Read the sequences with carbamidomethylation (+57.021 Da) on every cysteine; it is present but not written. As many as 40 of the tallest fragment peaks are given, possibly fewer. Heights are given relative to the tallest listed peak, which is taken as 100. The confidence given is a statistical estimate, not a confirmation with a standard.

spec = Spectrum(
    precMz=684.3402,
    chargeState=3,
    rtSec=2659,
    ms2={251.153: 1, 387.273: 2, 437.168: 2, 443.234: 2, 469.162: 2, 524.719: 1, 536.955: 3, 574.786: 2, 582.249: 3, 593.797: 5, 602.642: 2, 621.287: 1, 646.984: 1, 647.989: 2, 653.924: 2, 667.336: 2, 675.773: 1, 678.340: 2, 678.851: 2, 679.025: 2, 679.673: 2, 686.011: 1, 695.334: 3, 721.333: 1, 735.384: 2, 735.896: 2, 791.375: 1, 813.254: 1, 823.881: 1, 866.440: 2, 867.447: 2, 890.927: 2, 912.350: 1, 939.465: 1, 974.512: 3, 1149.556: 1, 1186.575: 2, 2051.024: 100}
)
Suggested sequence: IDSEHLGIPDAEYHSIVR, 0.90
Modified residues: none | Chemical formula: C90H139N25O30 | Mass error: -6.4 ppm | Matched intensity: 78% | Backbone bonds with an ion: 6 of 17 | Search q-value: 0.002
Fragment assignments: 2051.024 = prec, 593.797 = y10++, 974.512 = y8, 582.249 = b5, 695.334 = b6, 678.851 = y12++, 387.273 = y3, 735.384 = y13++, 574.786 = b11++, 678.340 = prec-H2O+++, 1186.575 = y10, 443.234 = y7-H2O++, 823.881 = b15-H2O++

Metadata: Species: Arabidopsis thaliana. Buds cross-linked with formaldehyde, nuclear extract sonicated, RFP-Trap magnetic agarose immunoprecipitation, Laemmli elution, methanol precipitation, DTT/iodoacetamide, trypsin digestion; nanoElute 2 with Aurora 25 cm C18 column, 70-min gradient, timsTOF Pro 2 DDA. Experimental condition: material: flower buds; genotype: pPCNA1-PCNA1-TagRFP expressing; treatment: pull-down with RFP-Trap; extract: formaldehyde cross-linked RFP-Trap immunoprecipitate. Digestion was done with trypsin. Note that the instrument was timsTOF Pro 2.